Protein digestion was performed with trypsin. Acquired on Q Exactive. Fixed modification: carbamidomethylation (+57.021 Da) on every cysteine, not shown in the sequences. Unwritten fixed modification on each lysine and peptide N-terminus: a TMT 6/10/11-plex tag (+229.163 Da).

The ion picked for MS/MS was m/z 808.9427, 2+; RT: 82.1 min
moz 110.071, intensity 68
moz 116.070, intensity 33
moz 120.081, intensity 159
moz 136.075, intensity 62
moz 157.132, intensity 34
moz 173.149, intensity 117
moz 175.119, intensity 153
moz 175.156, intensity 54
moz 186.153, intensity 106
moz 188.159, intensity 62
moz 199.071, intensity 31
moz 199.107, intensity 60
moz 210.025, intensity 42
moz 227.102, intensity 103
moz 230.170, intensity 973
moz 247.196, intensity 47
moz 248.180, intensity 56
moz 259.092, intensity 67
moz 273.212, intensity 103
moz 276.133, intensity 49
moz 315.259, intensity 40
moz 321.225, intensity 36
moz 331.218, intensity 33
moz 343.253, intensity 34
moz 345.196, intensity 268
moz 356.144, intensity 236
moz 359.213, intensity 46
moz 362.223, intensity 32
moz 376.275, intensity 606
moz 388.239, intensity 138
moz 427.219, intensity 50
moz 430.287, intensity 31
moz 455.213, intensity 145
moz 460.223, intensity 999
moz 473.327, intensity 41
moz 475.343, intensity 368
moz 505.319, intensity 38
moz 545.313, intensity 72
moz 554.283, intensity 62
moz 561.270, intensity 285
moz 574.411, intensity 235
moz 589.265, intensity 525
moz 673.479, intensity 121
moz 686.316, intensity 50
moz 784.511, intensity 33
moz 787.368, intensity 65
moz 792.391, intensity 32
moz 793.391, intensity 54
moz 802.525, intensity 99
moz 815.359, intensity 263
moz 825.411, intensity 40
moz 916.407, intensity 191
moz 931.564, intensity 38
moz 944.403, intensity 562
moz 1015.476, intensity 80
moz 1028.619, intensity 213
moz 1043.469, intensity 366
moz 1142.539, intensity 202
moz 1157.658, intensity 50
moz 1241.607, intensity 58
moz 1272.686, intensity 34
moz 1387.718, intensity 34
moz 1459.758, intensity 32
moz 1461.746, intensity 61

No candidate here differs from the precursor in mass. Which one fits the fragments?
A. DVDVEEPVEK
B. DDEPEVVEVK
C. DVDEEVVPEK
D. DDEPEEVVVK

Select D (DDEPEEVVVK). Series b and y, matched ions: 5 for A, 14 for B, 5 for C and 18 for D.

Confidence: 99%
Marked peaks:
- 199.107: internal EP-CO
- 227.102: internal EP
- 230.170: intact tag
- 259.092: internal EE
- 345.196: b1
- 356.144: internal EPE
- 376.275: y1
- 455.213: internal PEEV
- 460.223: b2
- 475.343: y2
- 554.283: internal PEEVV
- 561.270: a3
- 574.411: y3
- 589.265: b3
- 673.479: y4
- 686.316: b4
- 784.511: y5-H2O
- 787.368: a5
- 802.525: y5
- 815.359: b5
- 916.407: a6
- 931.564: y6
- 944.403: b6
- 1015.476: a7
- 1028.619: y7
- 1043.469: b7
- 1142.539: b8
- 1157.658: y8
- 1241.607: b9
- 1272.686: y9